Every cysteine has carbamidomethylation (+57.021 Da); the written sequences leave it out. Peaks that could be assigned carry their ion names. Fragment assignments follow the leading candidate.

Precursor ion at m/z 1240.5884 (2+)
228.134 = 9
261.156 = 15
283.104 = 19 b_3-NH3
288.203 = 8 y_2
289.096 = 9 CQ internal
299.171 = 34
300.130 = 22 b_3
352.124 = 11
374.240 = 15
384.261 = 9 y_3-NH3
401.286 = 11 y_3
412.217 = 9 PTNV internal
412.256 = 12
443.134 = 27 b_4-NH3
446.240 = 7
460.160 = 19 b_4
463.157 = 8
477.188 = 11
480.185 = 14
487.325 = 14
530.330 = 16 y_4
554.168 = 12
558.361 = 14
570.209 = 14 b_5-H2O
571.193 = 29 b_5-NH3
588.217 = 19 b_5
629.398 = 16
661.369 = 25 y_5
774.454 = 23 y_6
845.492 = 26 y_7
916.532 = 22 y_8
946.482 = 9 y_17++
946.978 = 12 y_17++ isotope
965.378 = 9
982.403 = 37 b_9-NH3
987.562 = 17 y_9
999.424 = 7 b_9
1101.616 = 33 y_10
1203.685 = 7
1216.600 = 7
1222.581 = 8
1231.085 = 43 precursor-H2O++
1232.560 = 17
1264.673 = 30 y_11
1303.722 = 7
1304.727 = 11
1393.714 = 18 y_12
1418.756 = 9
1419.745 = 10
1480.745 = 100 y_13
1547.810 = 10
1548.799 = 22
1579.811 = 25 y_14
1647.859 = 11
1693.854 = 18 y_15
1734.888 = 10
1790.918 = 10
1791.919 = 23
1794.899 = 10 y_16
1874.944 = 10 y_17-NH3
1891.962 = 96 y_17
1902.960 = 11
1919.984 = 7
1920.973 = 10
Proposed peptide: QGNCQPTNVSEYNAAALMELLR isolated at M+1
Probability: 90%
Formula: C103H167N31O36S2 | Monoisotopic mass: 2478.1631 Da | Explained intensity: 66% | Cleavages seen: 18 of 21 | Protein: Angiomotin (AMOT, Q4VCS5) | Residues the ladder does not order: Q1-N3, L21-R22

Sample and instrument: Species sampled: Homo sapiens. Sample details: material: cell lysate tryptic digest; method: 1D RP UHPLC-MS/MS, 600 min gradient. Proteolytic enzyme: trypsin. Fragmentation technique: HCD.